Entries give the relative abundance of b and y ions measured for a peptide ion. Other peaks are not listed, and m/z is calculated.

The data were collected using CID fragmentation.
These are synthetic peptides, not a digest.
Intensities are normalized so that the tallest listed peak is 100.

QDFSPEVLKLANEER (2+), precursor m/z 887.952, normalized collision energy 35
304.16 8 y2
391.16 4 b3
433.20 2 y3
478.19 2 b4
522.77 2 b9(2+)
547.25 13 y4
579.31 3 b10(2+)
600.83 2 y10(2+)
614.83 3 b11(2+)
618.28 27 y5
649.36 27 y11(2+)
671.85 2 b12(2+)
692.88 9 y12(2+)
704.29 8 b6
731.37 46 y6
736.38 2 b13(2+)
766.41 100 y13(2+)
800.90 5 b14(2+)
803.36 6 b7
823.92 20 y14(2+)
859.46 47 y7
916.44 4 b8
972.55 37 y8
1044.54 5 b9
1071.62 15 y9
1157.62 7 b10
1200.66 3 y10
1228.66 5 b11
1297.71 42 y11
1342.70 3 b12
1384.74 10 y12
1471.74 11 b13
1531.81 6 y13
1600.79 7 b14

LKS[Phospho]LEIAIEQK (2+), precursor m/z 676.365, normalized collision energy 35
242.19 36 b2
275.17 24 y2
294.67 8 y5(2+)
326.16 1 b5(2+)
351.21 2 y6(2+)
382.70 2 b6(2+)
404.21 35 y3
409.18 4 b3
415.73 5 y7(2+)
418.22 8 b7(2+)
472.28 3 y8(2+)
517.30 56 y4
522.27 2 b4
539.28 10 b9(2+)
555.78 5 y9(2+)
588.34 100 y5
603.31 2 b10(2+)
619.82 48 y10(2+)
651.31 37 b5
701.42 72 y6
764.40 37 b6
830.46 60 y7
835.43 28 b7
943.55 52 y8
948.52 38 b8
1077.56 25 b9
1110.54 57 y9
1205.62 12 b10

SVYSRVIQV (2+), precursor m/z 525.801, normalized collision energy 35
187.11 6 b2
246.14 20 y2
350.17 3 b3
359.23 7 y3
403.23 3 b7(2+)
432.75 20 y7(2+)
458.30 41 y4
467.26 100 b8(2+)
593.30 4 b5
614.40 1 y5
692.37 13 b6
701.43 5 y6
805.46 78 b7
864.49 23 y7
933.52 8 b8

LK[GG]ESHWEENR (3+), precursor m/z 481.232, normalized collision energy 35
175.12 2 y1
243.14 3 b3(2+)
289.16 26 y2
355.19 19 b5(2+)
356.23 11 b2
367.17 14 y5(2+)
418.20 19 y3
435.70 18 y6(2+)
448.22 21 b6(2+)
485.27 5 b3
512.75 9 b7(2+)
543.73 41 y8(2+)
547.25 39 y4
572.30 2 b4
577.27 16 b8(2+)
634.29 3 b9(2+)
664.80 100 y9(2+)
709.36 25 b5
733.33 46 y5
957.42 2 y7

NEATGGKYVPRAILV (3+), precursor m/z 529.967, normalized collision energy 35
231.17 3 y2
244.09 6 b2
315.13 3 b3
334.73 4 y6(2+)
384.26 1 y7(2+)
411.19 2 b8(2+)
416.18 2 b4
460.73 13 b9(2+)
473.20 2 b5
509.25 4 b10(2+)
558.35 1 y10(2+)
587.30 8 b11(2+)
622.82 2 b12(2+)
637.39 15 y12(2+)
658.32 2 b7
668.45 25 y6
672.90 35 y13(2+)
679.36 16 b13(2+)
735.91 100 b14(2+)
737.42 20 y14(2+)
821.38 4 b8
920.45 2 b9

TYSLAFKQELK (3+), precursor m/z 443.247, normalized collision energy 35
260.20 6 y2
265.12 8 b2
432.25 2 y7(2+)
488.79 2 y8(2+)
517.30 1 y4
532.31 100 y9(2+)
534.77 4 b9(2+)
613.84 17 y10(2+)

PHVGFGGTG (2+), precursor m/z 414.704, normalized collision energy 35
177.09 19 y2
234.11 7 y3
235.12 43 b2
291.13 13 y4
298.15 3 b6(2+)
326.66 11 b7(2+)
334.19 31 b3
366.18 4 y8(2+)
377.19 100 b8(2+)
391.21 21 b4
438.20 17 y5
495.22 36 y6
538.28 97 b5
594.29 13 y7
595.30 33 b6
652.32 51 b7
753.37 5 b8

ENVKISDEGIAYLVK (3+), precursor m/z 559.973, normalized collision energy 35
236.13 1 b4(2+)
244.09 4 b2
246.18 7 y2
261.67 2 y4(2+)
297.19 7 y5(2+)
343.16 2 b3
353.73 7 y6(2+)
359.27 7 y3
382.24 10 y7(2+)
393.70 2 b7(2+)
446.76 10 y8(2+)
458.22 7 b8(2+)
471.26 3 b4
486.74 6 b9(2+)
504.27 8 y9(2+)
522.33 40 y4
543.28 20 b10(2+)
547.79 28 y10(2+)
578.80 2 b11(2+)
584.34 2 b5
593.37 100 y5
604.33 4 y11(2+)
660.33 5 b12(2+)
668.38 12 y12(2+)
671.37 4 b6
706.45 11 y6
716.87 11 b13(2+)
717.91 14 y13(2+)
763.47 28 y7
766.40 10 b14(2+)
774.94 7 y14(2+)
786.40 2 b7
892.51 9 y8
915.44 3 b8
972.46 9 b9

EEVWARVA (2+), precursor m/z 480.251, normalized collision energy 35
189.12 19 y2
259.09 5 b2
301.67 3 y5(2+)
345.22 50 y3
351.21 7 y6(2+)
358.16 7 b3
386.19 24 b6(2+)
415.73 2 y7(2+)
416.26 39 y4
435.73 100 b7(2+)
602.34 27 y5
615.28 16 b5
701.41 7 y6
771.38 44 b6
870.45 7 b7

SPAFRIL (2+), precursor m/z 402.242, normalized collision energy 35
132.10 3 y1
185.09 32 b2
245.19 3 y2
256.13 19 b3
280.15 2 b5(2+)
310.20 15 y5(2+)
336.70 15 b6(2+)
358.73 100 y6(2+)
548.36 43 y4
559.30 6 b5
619.39 90 y5
672.38 10 b6
716.45 2 y6

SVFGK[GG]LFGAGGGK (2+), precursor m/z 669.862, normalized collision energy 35
261.16 3 y3
318.18 8 y4
334.18 2 b3
389.21 4 y5
446.24 22 y6
447.25 12 b7(2+)
474.77 6 y9(2+)
503.28 9 y10(2+)
539.79 2 b10(2+)
568.30 3 b11(2+)
576.81 100 y11(2+)
593.30 27 y7
596.81 3 b12(2+)
626.35 2 y12(2+)
633.34 10 b5
706.39 24 y8
746.42 12 b6
893.49 13 b7
948.53 4 y9
950.51 3 b8
1005.55 16 y10
1021.55 6 b9
1078.57 3 b10
1135.59 2 b11
1152.62 8 y11
1192.61 3 b12

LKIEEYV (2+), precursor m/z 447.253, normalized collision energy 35
242.19 2 b2
281.15 4 y2
388.71 2 b6(2+)
390.71 100 y6(2+)
410.19 2 y3
484.31 2 b4
613.36 2 b5
652.32 2 y5
776.42 7 b6
780.41 14 y6

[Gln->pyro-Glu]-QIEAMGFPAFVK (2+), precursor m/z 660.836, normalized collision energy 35
225.12 2 b2
246.18 10 y2
354.17 9 b3
383.22 3 y7(2+)
393.25 2 y3
425.20 53 b4
448.74 2 y8(2+)
464.29 2 y4
484.26 2 y9(2+)
548.78 28 y10(2+)
556.24 34 b5
561.34 80 y5
605.32 2 y11(2+)
613.27 32 b6
708.41 16 y6
760.33 51 b7
765.43 100 y7
896.47 13 y8
928.42 2 b9
967.51 3 y9
1075.49 14 b10
1174.56 39 b11

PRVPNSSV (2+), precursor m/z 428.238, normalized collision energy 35
205.12 27 y2
254.16 29 b2
282.67 8 b5(2+)
292.15 6 y3
326.18 14 b6(2+)
353.23 34 b3
369.70 100 b7(2+)
406.19 1 y4
450.28 3 b4
503.25 27 y5
564.33 29 b5
602.31 25 y6
651.36 43 b6
738.39 44 b7
758.42 1 y7